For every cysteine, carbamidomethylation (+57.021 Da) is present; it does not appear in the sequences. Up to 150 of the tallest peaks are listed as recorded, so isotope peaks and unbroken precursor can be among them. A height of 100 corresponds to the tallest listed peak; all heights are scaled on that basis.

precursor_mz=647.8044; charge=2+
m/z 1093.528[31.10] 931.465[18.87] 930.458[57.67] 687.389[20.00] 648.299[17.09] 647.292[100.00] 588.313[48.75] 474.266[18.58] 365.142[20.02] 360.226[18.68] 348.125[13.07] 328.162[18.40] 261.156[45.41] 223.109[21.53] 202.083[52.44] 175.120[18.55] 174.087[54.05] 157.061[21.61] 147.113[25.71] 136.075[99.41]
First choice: NSYDQVNNVNK
Estimated confidence: 0.99
Modifications: none
Bond coverage: 8 of 10
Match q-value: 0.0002
Ion assignments: 136.075 = Y immonium, 147.113 = y1, 174.087 = a2, 202.083 = b2, 261.156 = y2, 328.162 = int VNN, 348.125 = b3-NH3, 360.226 = y3, 365.142 = b3, 474.266 = y4, 588.313 = y5, 687.389 = y6, 930.458 = y8, 931.465 = y8 M+1, 1093.528 = y9

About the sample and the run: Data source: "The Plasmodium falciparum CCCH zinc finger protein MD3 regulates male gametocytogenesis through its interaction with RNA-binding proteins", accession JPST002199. Sample details: organism: Plasmodium falciparum. enzyme=trypsin. Frag. method: HCD.